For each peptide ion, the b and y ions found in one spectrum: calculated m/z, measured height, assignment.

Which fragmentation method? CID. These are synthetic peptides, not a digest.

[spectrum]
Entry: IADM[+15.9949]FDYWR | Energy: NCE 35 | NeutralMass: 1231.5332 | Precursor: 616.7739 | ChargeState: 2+
# m/z (Th),rel. int.,label
524.262,100,y3+
1048.419,92,y7+
786.357,81,y5+
639.289,57,y4+
560.232,36,y8++
1119.456,33,y8+
361.198,31,y2+
933.392,25,y6+
709.286,23,b6+
594.259,17,b5+
300.155,13,b3+
447.191,13,b4+
467.200,11,y6++
872.349,11,b7+
1058.429,10,b8+
185.128,6,b2+
175.119,2,y1+
393.682,2,y5++

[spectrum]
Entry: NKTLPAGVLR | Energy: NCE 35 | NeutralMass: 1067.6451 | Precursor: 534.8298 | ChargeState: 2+
# m/z (Th),rel. int.,label
826.515,100,y8+
612.383,81,y6+
725.467,52,y7+
457.277,30,b4+
243.145,23,b2+
344.193,12,b3+
477.808,11,y9++
288.203,2,y2+
306.695,2,y6++
444.293,2,y4+
515.330,2,y5+
781.457,2,b8+
894.541,2,b9+
175.119,1,y1+
413.761,1,y8++

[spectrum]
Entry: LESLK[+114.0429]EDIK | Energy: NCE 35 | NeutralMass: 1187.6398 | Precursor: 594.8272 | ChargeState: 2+
# m/z (Th),rel. int.,label
946.520,100,y7+
473.764,76,y7++
538.285,73,y8++
929.457,65,b7+
260.197,43,y2+
243.134,40,b2+
746.404,39,y5+
1042.542,39,b8+
504.266,31,y4+
685.388,22,b5+
465.232,21,b7++
343.198,14,b5++
814.430,11,b6+
443.250,10,b4+
330.166,9,b3+
375.224,9,y3+
859.488,9,y6+
373.706,5,y5++
430.248,5,y6++
521.774,5,b8++
1075.563,5,y8+
407.719,1,b6++

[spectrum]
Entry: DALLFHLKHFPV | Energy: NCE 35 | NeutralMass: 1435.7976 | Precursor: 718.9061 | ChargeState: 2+
# m/z (Th),rel. int.,label
1222.673,100,b10+
611.840,81,b10++
810.451,34,b7+
661.393,25,y11++
215.139,22,y2+
660.367,21,b11++
877.504,20,y7+
1024.573,20,y8+
938.546,19,b8+
362.207,14,y3+
499.266,13,y4+
300.155,12,b3+
627.361,12,y5+
697.367,12,b6+
569.332,10,y9++
413.239,9,b4+
740.445,8,y6+
625.874,7,y10++
512.790,6,y8++
560.308,4,b5+
1137.657,3,y9+
439.256,2,y7++
538.306,2,b9++
1075.605,1,b9+

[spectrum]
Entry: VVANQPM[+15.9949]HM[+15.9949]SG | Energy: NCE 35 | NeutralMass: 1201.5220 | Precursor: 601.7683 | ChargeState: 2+
# m/z (Th),rel. int.,label
691.254,100,y6+
502.700,49,y9++
1004.392,35,y9+
512.283,32,b5+
564.252,17,b10++
933.355,17,y8+
447.166,10,y4+
467.181,9,y8++
520.736,9,b9++
199.144,8,b2+
384.224,6,b4+
552.234,6,y10++
819.312,6,y7+
270.181,5,b3+
756.371,5,b7+
893.430,3,b8+
297.604,2,y5++
310.107,2,y3+
410.160,1,y7++
594.201,1,y5+

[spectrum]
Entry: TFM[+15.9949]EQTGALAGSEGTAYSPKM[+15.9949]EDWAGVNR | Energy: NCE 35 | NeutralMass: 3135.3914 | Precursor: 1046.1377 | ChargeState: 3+
# m/z (Th),rel. int.,label
1192.053,100,y23++
1071.481,87,y20++
1242.577,77,y24++
963.936,68,y17++
1128.024,64,y21++
1035.963,55,y19++
1371.127,42,y26++
1163.542,27,y22++
1306.606,27,y25++
703.330,24,y12++
702.368,22,y6+
1007.452,19,y18++
995.450,18,b9+
899.415,16,y16++
1210.541,14,b12+
820.380,12,y14++
1444.645,12,y27++
1022.470,10,b20++
754.308,8,b6+
882.366,8,b8+
659.814,7,y11++
946.438,7,y8+
1066.487,7,b10+
525.201,6,b4+
653.260,6,b5+
784.862,6,y13++
817.395,6,y7+
1095.988,6,b21++
1218.022,6,b23++
1318.621,6,y11+
1123.509,5,b11+
1160.509,5,b22++
1339.583,5,b13+
1346.581,5,b25++
1405.653,5,y12+
811.329,4,b7+
1093.473,4,y9+
1221.568,4,y10+
1375.091,4,b26++
445.252,3,y4+
611.288,3,y10++
870.904,3,y15++
1481.647,3,b28++
1568.690,3,b16+
396.159,2,b3+
516.289,2,y5+
1311.062,2,b24++
1396.605,2,b14+
1424.626,2,b27++
1497.653,2,b15+
547.240,1,y9++
1731.753,1,b17+

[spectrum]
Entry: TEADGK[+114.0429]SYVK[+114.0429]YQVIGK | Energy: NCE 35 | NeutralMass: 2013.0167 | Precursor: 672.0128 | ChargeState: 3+
# m/z (Th),rel. int.,label
892.471,100,y14++
654.315,51,b10++
856.952,30,y13++
649.859,26,y10++
799.438,26,y12++
524.811,15,y8++
707.409,15,y6+
231.098,13,b2+
905.952,13,b14++
949.547,12,y7+
606.343,10,y9++
803.353,9,b7+
735.847,7,b11++
770.928,7,y11++
849.410,7,b13++
416.287,6,y4+
475.277,6,y7++
417.162,5,b4+
966.416,5,b8+
1065.485,5,b9+
204.134,4,y2+
317.218,4,y3+
544.345,4,y5+
716.321,4,b6+
934.463,4,b15++
302.135,3,b3+
474.183,3,b5+
483.712,3,b8++
956.992,3,y15++
1048.615,3,y8+
358.664,2,b6++
533.246,2,b9++
272.676,1,y5++
402.180,1,b7++

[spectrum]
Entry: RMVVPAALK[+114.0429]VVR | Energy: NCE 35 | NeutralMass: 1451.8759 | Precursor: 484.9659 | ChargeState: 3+
# m/z (Th),rel. int.,label
615.394,100,y4+
725.413,98,b7+
373.256,77,y3+
364.742,71,y5++
274.187,55,y2+
654.376,50,b6+
400.261,41,y6++
838.497,38,b8+
639.889,32,b11++
728.478,32,y5+
175.119,22,y1+
363.210,21,b7++
308.200,20,y4++
799.515,18,y6+
419.752,17,b8++
387.217,16,b3+
292.173,12,b5++
540.821,11,b9++
590.355,11,b10++
327.691,10,b6++
870.552,5,y7+
243.646,3,b4++
288.149,3,b2+
583.338,3,b5+
648.895,3,y11++
435.780,2,y7++
533.840,2,y9++
967.605,2,y8+

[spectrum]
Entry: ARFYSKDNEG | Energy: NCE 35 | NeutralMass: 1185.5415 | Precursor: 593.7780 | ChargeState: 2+
# m/z (Th),rel. int.,label
538.277,100,b4+
556.262,63,b9++
753.404,51,b6+
868.431,51,b7+
625.309,45,b5+
491.741,35,b8++
434.719,17,b7++
649.279,14,y6+
228.146,12,b2+
562.247,12,y5+
959.411,12,y8+
375.214,7,b3+
313.158,6,b5++
319.125,6,y3+
434.152,5,y4+
812.342,5,y7+
982.474,5,b8+
558.259,4,y9++
205.082,2,y2+
406.675,2,y7++
480.209,2,y8++
377.206,1,b6++

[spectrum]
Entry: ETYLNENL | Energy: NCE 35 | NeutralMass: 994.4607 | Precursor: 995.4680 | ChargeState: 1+
# m/z (Th),rel. int.,label
750.330,100,b6+
765.378,81,y6+
489.230,78,y4+
864.373,74,b7+
602.314,57,y5+
621.288,31,b5+
507.245,7,b4+
394.161,6,b3+
866.425,4,y7+
375.187,2,y3+